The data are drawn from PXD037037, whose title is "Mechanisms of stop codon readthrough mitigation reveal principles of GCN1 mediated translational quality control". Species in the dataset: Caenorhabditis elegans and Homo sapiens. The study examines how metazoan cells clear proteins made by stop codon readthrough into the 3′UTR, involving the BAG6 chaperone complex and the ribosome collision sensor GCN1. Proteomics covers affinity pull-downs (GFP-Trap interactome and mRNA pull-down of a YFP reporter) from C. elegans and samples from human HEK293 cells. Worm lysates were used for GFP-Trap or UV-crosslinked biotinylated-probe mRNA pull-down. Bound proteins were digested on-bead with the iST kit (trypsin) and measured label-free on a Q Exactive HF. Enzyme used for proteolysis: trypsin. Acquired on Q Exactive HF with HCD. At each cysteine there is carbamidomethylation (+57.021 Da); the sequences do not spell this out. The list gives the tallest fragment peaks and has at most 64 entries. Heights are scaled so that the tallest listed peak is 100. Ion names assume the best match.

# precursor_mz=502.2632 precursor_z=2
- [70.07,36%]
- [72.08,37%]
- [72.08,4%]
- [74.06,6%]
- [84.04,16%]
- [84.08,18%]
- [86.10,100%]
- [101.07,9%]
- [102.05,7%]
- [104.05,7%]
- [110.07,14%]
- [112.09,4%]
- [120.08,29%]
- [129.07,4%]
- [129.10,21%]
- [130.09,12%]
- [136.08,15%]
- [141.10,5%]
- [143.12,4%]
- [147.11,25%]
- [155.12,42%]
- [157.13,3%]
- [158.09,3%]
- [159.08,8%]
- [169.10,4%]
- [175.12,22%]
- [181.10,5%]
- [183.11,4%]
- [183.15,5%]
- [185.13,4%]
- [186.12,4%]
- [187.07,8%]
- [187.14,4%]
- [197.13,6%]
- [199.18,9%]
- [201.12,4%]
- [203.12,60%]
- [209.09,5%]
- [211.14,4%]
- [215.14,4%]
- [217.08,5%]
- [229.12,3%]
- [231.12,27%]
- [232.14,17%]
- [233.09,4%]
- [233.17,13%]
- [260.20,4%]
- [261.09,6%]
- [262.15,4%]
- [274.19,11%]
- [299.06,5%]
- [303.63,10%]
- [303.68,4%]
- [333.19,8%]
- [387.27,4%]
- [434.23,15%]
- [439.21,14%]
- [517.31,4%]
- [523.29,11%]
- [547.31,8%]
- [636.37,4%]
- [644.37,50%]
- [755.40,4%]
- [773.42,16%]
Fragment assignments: y1 +R at 175.12, y2 +S at 262.15, y3 +A at 333.19, y4 +T at 434.23, y5 +L at 547.31, y6 +P at 644.37, y7 +E at 773.42, b2 +VM at 231.12, y1-NH3 at 158.09, y7-H2O at 755.40, a2 at 203.12, internal-AS at 159.08, internal-PL-CO at 183.15, internal-LT-CO at 187.14, internal-LT-H2O at 197.13, internal-PL at 211.14, internal-LT at 215.14, internal-ME-CO at 233.09, internal-ME at 261.09, immonium P at 70.07, immonium V at 72.08, immonium T at 74.06, immonium E-H2O at 84.04, immonium L/I at 86.10, immonium E at 102.05, immonium M at 104.05, immonium R-NH3 at 112.09
Putative peptide: VMEPLTASR
Est. probability: 99%
Other possibilities: none close
Mods: none
Theoretical neutral mass: 1002.5168 Da
Precursor mass error: -4.9 ppm
Intensity explained: 57%
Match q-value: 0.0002
Organism: Homo sapiens